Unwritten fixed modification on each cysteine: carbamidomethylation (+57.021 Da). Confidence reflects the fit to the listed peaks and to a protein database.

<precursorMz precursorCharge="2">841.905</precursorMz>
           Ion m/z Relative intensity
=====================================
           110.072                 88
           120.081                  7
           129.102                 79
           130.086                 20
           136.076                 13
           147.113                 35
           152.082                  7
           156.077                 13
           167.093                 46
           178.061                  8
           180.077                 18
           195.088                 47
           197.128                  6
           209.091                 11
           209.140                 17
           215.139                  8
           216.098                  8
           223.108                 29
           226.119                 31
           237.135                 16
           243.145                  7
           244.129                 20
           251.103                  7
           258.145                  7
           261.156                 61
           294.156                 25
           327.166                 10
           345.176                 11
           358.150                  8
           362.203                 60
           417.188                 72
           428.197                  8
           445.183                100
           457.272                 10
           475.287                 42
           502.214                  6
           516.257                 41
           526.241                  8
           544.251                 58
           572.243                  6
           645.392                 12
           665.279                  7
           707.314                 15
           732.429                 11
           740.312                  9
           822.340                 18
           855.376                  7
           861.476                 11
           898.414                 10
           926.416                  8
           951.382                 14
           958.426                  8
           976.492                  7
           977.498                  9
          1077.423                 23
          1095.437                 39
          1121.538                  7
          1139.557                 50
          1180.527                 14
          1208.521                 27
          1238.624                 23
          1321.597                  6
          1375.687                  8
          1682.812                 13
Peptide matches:
1) SYGHVYDESGILTNK (confidence 99%)
Formula: C74H111N19O26 | Theoretical neutral mass: 1681.7948 Da | Share of listed intensity explained: 87% | Bonds covered: 13 of 14 | Protein: Guanine deaminase (LOC126911699, A0A9R0E028) | Species: Spodoptera frugiperda | Order not fixed by the main ion series: S1-Y2
Peak labels: 110.07: Imm-H, 129.10: y1-H2O, 130.09: y1-NH3, 136.08: Imm-Y, 147.11: y1, 167.09: internal GH-CO, 195.09: internal GH, 197.13: internal LT-H2O, 209.14: internal HV-CO, 215.14: internal LT, 216.10: internal TN, 223.11: a2, 237.14: internal HV, 243.15: y2-H2O, 244.13: y2-NH3, 251.10: b2, 258.15: internal SGI, 261.16: y2, 294.16: internal GHV, 345.18: y3-NH3, 358.15: internal YGH, 362.20: y3, 417.19: a4, 445.18: b4, 457.27: y4-H2O, 475.29: y4, 516.26: a5, 526.24: b5-H2O, 544.25: b5, 645.39: y6, 707.31: b6, 732.43: y7, 822.34: b7, 861.48: y8, 951.38: b8, 976.49: y9, 1077.42: b10-H2O, 1095.44: b10, 1121.54: y10-H2O, 1139.56: y10, 1180.53: a11, 1208.52: b11, 1238.62: y11, 1321.60: b12, 1375.69: y12, 1682.81: prec

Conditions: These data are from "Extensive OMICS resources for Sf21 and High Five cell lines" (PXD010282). The study covers Spodoptera frugiperda and Trichoplusia ni. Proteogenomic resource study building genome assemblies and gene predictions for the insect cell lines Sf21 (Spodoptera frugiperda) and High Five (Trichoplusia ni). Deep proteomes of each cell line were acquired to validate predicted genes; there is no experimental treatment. Sample conditions: strain: Sf21; material: cells; extract: tryptic peptides, high pH reversed-phase prefractionated; method: MaxQuant Andromeda peak list, HCD FTMS. Proteins were cut into peptides with trypsin. Processing: isotope clusters collapsed and converted to charge 1; other peaks left as measured.